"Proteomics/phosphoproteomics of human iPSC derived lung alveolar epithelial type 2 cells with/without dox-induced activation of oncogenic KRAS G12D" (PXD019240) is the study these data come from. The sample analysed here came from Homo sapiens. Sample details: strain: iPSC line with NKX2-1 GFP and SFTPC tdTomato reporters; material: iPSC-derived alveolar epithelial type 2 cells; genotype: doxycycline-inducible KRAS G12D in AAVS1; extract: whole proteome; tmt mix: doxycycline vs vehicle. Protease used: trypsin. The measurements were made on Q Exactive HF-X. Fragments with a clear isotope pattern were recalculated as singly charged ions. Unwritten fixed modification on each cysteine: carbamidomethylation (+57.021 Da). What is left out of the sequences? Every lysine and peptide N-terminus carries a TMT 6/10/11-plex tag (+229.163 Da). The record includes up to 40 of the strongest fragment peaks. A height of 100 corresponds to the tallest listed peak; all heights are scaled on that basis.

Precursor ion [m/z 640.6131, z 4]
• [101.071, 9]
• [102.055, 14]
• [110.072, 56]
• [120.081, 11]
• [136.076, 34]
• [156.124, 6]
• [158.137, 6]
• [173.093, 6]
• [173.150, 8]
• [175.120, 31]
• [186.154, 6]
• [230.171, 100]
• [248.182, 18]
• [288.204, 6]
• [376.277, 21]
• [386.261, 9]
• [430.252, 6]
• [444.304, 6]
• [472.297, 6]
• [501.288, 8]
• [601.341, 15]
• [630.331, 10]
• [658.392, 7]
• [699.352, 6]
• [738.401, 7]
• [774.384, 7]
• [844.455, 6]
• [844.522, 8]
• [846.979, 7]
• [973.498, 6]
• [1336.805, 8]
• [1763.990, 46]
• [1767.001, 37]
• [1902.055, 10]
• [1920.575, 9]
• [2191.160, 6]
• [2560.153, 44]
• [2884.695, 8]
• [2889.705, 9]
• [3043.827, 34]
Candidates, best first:
#1 LEEHLQKLHEADLELQR - 0.99
Precursor mass error: +0.4 ppm | Cleavages seen: 8 of 16 | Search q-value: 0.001 | Protein match: Protein Hook homolog 2 (HOOK2, Q96ED9) | Location: 543-559 | Protein's organism: Homo sapiens | Measured neutral mass: 2558.423 Da | Residues whose order the peaks leave open: L1-E2, L5-K7, L8-H9, A11-D12, L13-Q16
Peak annotations: 101.071 (immonium Q), 102.055 (immonium E), 110.072 (immonium H), 175.120 (y1), 230.171 (whole tag), 444.304 (a2), 472.297 (b2), 601.341 (b3), 658.392 (y5), 738.401 (b4), 844.455 (y7), 973.498 (y8), 1336.805 (b7), 1902.055 (b12)